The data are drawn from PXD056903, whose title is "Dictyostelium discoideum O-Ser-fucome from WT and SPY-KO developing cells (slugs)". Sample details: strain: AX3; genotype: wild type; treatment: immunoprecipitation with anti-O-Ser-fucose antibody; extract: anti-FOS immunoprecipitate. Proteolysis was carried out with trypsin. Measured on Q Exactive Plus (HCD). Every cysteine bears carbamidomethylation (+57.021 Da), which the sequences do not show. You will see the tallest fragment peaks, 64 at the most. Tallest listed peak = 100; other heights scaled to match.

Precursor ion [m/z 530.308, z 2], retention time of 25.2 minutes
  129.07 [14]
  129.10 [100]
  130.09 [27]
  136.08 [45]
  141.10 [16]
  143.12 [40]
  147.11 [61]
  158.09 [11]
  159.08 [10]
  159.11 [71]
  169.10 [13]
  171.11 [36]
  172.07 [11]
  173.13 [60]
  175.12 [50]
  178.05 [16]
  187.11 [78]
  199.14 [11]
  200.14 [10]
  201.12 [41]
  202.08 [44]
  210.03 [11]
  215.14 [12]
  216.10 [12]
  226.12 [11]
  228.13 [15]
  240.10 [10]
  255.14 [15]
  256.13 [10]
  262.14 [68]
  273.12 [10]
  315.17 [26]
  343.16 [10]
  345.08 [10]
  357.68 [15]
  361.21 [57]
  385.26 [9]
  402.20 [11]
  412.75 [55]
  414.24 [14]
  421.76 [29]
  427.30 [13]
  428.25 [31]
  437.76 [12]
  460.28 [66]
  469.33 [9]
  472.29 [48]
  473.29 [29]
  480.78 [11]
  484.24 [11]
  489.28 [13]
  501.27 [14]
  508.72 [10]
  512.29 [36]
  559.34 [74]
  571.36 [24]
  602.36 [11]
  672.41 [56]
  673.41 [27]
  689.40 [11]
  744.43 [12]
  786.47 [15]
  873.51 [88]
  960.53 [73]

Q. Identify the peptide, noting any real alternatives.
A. VSSNLVVVDK (high, 99%)

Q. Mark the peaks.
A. y1-18 129.10, y8 873.51, b2 187.11, y5 559.34, y9 960.53, a2 159.11, y2 262.14, y4 460.28, y1 147.11, y3 361.21, SN internal 202.08, y8-18^2+ 428.25, y1-17 130.09, SNL internal 315.17, y7 786.47, NL internal 228.13, SNLV internal 414.24, b5 501.27, b2-18 169.10, VV internal 199.14, SSNL internal 402.20, y9^2+ 480.78, b5-17 484.24, NL-28 internal 200.14, b3-18 256.13

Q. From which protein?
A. RCR-type E3 ubiquitin transferase (DDB_G0284853, Q54P29), residues 3810 to 3819.

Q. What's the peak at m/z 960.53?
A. That's y9 at m/z 960.53, in other words the last 9 residues (SSNLVVVDK), charge 1+.

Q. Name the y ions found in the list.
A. y1, y2, y3, y4, y5, y7, y8 and y9.

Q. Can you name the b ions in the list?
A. b2 and b5.